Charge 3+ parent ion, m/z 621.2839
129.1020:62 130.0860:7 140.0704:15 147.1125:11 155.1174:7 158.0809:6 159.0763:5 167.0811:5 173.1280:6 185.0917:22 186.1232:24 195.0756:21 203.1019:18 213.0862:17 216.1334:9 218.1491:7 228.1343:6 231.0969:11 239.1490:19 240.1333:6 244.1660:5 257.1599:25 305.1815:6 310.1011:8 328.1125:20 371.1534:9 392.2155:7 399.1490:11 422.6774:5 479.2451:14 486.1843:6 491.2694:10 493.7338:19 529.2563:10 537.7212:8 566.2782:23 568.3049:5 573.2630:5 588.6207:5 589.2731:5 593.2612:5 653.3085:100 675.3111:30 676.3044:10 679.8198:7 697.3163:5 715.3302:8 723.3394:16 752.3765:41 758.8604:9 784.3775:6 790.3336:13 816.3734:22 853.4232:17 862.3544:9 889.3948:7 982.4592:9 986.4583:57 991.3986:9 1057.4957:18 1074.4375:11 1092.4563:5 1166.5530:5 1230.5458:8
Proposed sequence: ETDASKTM(+15.99)ETVSSSSSAK
Match confidence: high, 99%
Mods: oxidation on M8
Chemical formula: C72H124N20O35S
Share of listed intensity explained: 55%
Backbone bonds with an ion: 15 of 17
Protein match: Zinc finger protein 638 (Znf638, Q61464)
Residues: 777-794
Order taken from the database: E1-T2, T7-M8
Fragment annotation: 653.3085: y7, 129.1020: y1-H2O, 752.3765: y8, 566.2782: y6, 816.3734: y16^2+, 328.1125: b3-H2O, 203.1019: a2, 213.0862: b2-H2O, 853.4232: y9, 723.3394: y14^2+, 479.2451: y5, 231.0969: b2, 399.1490: b4-H2O, 147.1125: y1, 982.4592: y10, 216.1334: SK internal, 862.3544: b8-H2O, 758.8604: y15^2+, 991.3986: b9-H2O, 1230.5458: y12, 715.3302: b7-H2O, 392.2155: y4, 218.1491: y2, 679.8198: y13^2+, 130.0860: y1-NH3, 305.1815: y3, 486.1843: b5-H2O, 784.3775: y16-CH4SO^2+, 159.0763: AS internal, 1092.4563: b10-H2O, 1166.5530: y12-CH4SO

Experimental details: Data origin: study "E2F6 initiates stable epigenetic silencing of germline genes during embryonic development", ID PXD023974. The sample under study is from Mus musculus. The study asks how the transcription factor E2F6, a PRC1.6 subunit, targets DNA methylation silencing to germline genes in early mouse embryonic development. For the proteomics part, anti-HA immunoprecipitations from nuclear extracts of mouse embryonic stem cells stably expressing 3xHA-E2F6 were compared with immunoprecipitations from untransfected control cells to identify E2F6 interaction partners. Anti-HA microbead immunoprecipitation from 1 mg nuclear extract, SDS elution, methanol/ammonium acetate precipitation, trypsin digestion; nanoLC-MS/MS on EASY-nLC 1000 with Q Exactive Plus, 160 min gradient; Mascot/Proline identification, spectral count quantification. Experimental condition: strain: E14TG2a embryonic stem cells; material: nuclear extract; genotype: 3xHA-E2F6 expressing; treatment: anti-HA immunoprecipitation. Spectrometer: Q Exactive Plus.